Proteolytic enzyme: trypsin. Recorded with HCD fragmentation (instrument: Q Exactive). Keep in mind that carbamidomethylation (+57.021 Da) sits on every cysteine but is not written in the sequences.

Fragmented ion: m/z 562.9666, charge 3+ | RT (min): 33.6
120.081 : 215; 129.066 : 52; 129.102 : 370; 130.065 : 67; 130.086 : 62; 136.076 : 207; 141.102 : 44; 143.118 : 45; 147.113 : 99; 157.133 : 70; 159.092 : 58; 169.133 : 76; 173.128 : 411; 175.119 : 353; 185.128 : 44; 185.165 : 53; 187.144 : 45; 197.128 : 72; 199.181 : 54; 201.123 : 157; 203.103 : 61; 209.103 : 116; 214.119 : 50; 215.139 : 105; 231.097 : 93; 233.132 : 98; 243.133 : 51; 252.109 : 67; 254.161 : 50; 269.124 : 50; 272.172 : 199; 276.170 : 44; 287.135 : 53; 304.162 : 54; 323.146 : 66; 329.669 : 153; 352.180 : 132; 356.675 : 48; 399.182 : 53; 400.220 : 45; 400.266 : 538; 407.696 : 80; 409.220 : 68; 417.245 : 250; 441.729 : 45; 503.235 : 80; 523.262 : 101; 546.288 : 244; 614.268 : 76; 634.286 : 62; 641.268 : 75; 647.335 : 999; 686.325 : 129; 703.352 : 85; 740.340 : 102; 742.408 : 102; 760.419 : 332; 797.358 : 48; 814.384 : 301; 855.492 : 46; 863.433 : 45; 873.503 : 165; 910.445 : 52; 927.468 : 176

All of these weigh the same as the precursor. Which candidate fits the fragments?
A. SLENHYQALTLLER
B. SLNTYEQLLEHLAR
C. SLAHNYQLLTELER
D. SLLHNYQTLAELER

Selected: C, SLAHNYQLLTELER. Number of matched b and y ions: 4 for A, 2 for B, 14 for C and 5 for D.

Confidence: 0.99
Fragment ions: y1 = 175.119, y2 = 304.162, y3 = 417.245, y4 = 546.288, y5 = 647.335, y6 = 760.419, y7 = 873.503, b2 = 201.123, b4 = 409.220, b5 = 523.262, b6 = 686.325, b7 = 814.384, b7^2 = 407.696, b8 = 927.468, y2-17 = 287.135, y3-17 = 400.220, y6-18 = 742.408, y7-18 = 855.492, b7-17 = 797.358, b7-17^2 = 399.182, b8-17 = 910.445, a2 = 173.128, internal LA-28 = 157.133, internal LA = 185.128, internal LT-28 = 187.144, internal LT-18 = 197.128, internal TE-28 = 203.103, internal AH = 209.103, internal LT = 215.139, internal TE = 231.097, internal EL = 243.133, internal HN = 252.109, internal AHN = 323.146, immonium Y = 136.076